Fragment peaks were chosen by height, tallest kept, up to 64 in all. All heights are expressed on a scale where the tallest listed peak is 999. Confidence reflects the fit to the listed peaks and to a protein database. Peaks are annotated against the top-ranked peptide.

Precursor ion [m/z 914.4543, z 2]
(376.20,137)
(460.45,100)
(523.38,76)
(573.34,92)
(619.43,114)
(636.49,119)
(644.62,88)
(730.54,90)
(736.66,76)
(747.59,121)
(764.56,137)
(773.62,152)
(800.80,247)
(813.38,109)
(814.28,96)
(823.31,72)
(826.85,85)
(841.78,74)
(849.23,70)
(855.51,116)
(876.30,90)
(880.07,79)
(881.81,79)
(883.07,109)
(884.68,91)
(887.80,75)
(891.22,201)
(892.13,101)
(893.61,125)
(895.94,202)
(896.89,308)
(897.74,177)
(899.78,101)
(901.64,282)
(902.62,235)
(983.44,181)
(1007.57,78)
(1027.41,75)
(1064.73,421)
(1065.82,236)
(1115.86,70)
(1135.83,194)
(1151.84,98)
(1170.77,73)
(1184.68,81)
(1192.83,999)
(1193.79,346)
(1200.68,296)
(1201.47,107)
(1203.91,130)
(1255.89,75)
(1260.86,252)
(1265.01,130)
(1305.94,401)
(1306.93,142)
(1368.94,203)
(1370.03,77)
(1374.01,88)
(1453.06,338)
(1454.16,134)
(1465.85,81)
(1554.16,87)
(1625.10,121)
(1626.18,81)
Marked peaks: 460.45 -> y5, 523.38 -> b4, 619.43 -> b5-NH3, 636.49 -> b5, 644.62 -> y7, 736.66 -> a7, 747.59 -> b7-NH3, 764.56 -> b7, 773.62 -> y8, 800.80 -> y15^2, 884.68 -> y9-NH3, 901.64 -> y9, 1064.73 -> y10, 1065.82 -> y10 M+1, 1135.83 -> y11, 1184.68 -> b10, 1192.83 -> y12, 1193.79 -> y12 M+1, 1255.89 -> b11, 1305.94 -> y13, 1306.93 -> y13 M+1, 1368.94 -> b12, 1370.03 -> b12 M+1, 1453.06 -> y14, 1454.16 -> y14 M+1, 1465.85 -> b13-NH3, 1625.10 -> b15, 1626.18 -> b15 M+1
Peptide candidates:
* NNFFLGAYQEAINAAGK (99%)
Formula: C83H122N22O25 | Theoretical neutral mass: 1826.8951 Da | Precursor error: -0.6 ppm | Explained intensity: 55%

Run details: Sample from Selaginella moellendorffii. Sample conditions: run type: fraction series; material: green tissue; extract: native protein extract, size exclusion chromatography; fraction: SEC fraction 06. Digestion was done with trypsin. The instrument in this experiment was Orbitrap Fusion Lumos. Low-resolution MS/MS; allow 0.5 m/z on fragment masses.